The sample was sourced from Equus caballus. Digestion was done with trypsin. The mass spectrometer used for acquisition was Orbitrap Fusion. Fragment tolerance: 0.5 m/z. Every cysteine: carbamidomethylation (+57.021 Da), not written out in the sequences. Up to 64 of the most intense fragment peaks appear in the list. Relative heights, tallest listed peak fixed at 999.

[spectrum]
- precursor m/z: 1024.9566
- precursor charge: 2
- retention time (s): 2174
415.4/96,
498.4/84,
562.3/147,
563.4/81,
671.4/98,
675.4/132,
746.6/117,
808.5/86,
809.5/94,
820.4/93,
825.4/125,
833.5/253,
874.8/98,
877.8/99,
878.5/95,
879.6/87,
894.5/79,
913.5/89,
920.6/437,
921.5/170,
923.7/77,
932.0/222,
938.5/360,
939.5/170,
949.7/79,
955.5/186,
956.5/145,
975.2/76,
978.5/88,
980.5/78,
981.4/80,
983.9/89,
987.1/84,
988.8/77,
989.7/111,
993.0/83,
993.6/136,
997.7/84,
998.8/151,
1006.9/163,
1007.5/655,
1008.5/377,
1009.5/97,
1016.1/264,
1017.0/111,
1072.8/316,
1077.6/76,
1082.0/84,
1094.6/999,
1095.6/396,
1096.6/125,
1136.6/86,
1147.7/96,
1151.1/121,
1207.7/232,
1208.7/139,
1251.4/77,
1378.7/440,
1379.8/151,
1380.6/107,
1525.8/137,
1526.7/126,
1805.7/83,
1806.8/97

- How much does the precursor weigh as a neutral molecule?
  Result 2047.899 Da; calc: (m/z − 1.00728) × 2.

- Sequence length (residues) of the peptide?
  Residues: 19.

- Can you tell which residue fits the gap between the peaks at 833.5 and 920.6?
  The separation is 87.1, consistent with serine (S) at residue mass 87.0.

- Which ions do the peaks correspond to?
  415.4: y4 | 562.3: y5 | 671.4: b5 | 675.4: y6 | 746.6: y7 | 825.4: b7-NH3 | 833.5: y8 | 920.6: y9 | 921.5: y9 isotope | 938.5: b8-NH3 | 939.5: b8-NH3 isotope | 955.5: b8 | 956.5: b8 isotope | 1007.5: y10 | 1008.5: y10 isotope | 1016.1: p-H2O^2+ | 1077.6: y11-NH3 | 1094.6: y11 | 1095.6: y11 isotope | 1207.7: y12 | 1208.7: y12 isotope | 1378.7: y14 | 1379.8: y14 isotope | 1525.8: y15 | 1526.7: y15 isotope | 1805.7: b17 | 1806.8: b17 isotope

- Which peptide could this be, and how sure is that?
  #1 FFDNFGNLSSSSAIM[Oxidation]GNPQ: very strong

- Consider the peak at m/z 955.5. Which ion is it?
  m/z 955.5 is b8: the first 8 residues (FFDNFGNL), charge 1+.